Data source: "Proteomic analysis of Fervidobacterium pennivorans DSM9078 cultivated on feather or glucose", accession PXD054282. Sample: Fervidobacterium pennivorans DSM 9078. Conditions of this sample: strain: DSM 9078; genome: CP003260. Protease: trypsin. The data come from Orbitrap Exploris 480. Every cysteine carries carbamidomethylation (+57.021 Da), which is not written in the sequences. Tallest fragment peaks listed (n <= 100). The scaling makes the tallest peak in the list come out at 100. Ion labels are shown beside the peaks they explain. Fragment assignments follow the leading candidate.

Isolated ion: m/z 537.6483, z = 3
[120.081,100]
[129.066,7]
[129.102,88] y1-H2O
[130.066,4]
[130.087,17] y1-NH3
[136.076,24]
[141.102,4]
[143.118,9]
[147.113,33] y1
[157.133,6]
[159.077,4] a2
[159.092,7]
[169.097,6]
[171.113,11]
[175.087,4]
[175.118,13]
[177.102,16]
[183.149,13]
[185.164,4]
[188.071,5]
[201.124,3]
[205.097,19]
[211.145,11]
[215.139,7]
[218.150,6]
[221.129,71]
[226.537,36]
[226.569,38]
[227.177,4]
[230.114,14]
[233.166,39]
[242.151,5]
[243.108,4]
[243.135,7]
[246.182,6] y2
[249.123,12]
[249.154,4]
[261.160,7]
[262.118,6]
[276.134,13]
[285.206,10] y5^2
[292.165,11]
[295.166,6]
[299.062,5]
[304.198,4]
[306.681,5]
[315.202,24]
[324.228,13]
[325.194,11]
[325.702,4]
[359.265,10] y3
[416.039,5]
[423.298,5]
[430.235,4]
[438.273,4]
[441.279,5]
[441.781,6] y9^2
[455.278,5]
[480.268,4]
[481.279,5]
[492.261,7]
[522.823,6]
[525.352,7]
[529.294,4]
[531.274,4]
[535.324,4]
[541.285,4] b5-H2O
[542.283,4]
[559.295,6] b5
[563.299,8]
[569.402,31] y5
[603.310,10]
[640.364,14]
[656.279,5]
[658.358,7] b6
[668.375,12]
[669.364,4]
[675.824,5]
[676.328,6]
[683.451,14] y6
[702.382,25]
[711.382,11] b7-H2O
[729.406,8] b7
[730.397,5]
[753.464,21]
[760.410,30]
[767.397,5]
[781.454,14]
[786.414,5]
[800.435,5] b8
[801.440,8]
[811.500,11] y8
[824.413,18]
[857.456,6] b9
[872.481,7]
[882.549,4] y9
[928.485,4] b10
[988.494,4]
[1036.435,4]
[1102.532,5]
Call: EGLKMVAAGANPILVK
Probability correct: 99%
Calculated monoisotopic mass: 1609.9225 Da; Explained intensity: 24%; Backbone bonds with an ion: 10 of 15; Source protein: Chaperonin GroEL (groEL, H9U9J6); Organism: Fervidobacterium pennivorans; Measured neutral mass: 1609.923 Da